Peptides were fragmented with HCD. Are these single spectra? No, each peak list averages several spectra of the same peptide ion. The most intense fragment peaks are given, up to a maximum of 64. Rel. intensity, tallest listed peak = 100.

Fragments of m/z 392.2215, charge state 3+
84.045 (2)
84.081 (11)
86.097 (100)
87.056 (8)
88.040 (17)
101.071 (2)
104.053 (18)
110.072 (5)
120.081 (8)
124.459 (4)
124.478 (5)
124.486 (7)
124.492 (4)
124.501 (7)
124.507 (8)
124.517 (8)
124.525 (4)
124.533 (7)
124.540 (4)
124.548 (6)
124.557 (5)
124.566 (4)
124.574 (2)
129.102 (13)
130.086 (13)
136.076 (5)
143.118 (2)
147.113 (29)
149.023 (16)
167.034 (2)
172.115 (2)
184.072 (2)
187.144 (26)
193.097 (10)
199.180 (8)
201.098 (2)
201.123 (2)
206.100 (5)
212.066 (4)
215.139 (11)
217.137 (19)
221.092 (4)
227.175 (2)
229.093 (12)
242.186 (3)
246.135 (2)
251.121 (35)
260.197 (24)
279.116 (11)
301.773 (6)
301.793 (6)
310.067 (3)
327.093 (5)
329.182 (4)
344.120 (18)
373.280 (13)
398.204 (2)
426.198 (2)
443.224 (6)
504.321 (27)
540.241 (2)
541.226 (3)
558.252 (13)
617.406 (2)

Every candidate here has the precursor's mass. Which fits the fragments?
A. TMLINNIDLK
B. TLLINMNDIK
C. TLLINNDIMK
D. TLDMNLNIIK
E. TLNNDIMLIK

It's E: TLNNDIMLIK. b and y ions matched: 2 for A, 3 for B, 2 for C, 5 for D and 10 for E.

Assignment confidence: high, 99%
Marked peaks: 84.081 imm(K-NH3); 86.097 imm(L/I); 87.056 imm(N); 88.040 imm(D); 104.053 imm(M); 129.102 y1-H2O; 130.086 y1-NH3; 147.113 y1; 187.144 y3 2+; 199.180 int. LI-CO; 201.098 int. NN-CO; 215.139 b2; 227.175 int. LI; 229.093 int. NN; 242.186 y2-H2O; 260.197 y2; 329.182 b3; 344.120 int. NND; 373.280 y3; 426.198 b4-NH3; 443.224 b4; 504.321 y4; 540.241 b5-H2O; 541.226 b5-NH3; 558.252 b5; 617.406 y5